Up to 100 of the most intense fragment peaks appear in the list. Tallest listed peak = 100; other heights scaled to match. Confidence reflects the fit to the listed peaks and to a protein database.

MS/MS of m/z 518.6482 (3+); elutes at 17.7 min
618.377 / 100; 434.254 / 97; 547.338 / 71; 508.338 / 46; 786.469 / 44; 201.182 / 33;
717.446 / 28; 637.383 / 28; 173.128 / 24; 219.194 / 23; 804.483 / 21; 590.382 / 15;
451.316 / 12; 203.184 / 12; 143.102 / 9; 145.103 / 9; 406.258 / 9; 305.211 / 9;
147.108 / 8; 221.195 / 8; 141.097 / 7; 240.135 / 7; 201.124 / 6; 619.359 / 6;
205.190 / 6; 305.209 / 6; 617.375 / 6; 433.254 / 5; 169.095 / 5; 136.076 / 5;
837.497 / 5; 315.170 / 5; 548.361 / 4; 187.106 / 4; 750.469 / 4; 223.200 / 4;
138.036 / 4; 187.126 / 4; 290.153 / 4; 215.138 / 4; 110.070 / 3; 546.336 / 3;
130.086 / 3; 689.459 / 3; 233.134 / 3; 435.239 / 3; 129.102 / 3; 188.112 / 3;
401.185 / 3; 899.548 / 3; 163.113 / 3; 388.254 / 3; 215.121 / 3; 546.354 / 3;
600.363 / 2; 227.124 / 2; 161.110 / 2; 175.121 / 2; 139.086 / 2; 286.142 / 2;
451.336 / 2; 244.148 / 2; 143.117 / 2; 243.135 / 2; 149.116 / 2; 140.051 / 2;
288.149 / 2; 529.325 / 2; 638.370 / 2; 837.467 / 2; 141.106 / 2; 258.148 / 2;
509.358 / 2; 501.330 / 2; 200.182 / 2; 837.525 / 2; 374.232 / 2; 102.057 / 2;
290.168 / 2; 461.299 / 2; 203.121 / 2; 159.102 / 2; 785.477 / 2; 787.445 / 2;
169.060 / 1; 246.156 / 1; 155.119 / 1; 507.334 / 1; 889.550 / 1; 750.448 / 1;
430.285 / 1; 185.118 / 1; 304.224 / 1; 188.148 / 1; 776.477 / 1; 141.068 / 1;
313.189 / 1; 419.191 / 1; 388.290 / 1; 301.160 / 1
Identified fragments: y1 = 451.316, y2 = 508.338, y3 = 637.383, y4 = 750.469, y5 = 837.497, y8+++ = 374.232, b1 = 434.254, b2 = 547.338, b3 = 618.377, b4 = 717.446, b5 = 804.483, b2-H2O = 529.325, b3-H2O = 600.363, b5-H2O = 786.469, b6-H2O = 899.548, a1 = 406.258, a3 = 590.382, a5 = 776.477, int. VS-H2O = 169.095, int. SI-CO = 173.128, int. VS = 187.106, int. SI = 201.124, int. IE-CO = 215.138, int. IE = 243.135, whole tag = 305.211
Candidate peptides:
1. [+304.2054]-ELAVSIEGK[+304.2054]: high, 99%
Monoisotopic mass: 1552.9286 Da
Matched intensity: 66%
Backbone bonds with an ion: 8 of 8
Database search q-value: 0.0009
Order not shown by the fragments: none

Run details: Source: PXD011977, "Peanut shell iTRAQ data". The sample was obtained from Arachis hypogaea. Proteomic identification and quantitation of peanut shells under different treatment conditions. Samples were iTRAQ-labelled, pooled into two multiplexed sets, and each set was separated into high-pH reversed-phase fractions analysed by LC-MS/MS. The sample: run type: fraction series; material: shell; extract: high-pH reversed-phase peptide fraction; itraq channels: mixed treatment conditions. The proteins were cleaved with trypsin. Spectra were acquired on TripleTOF 5600.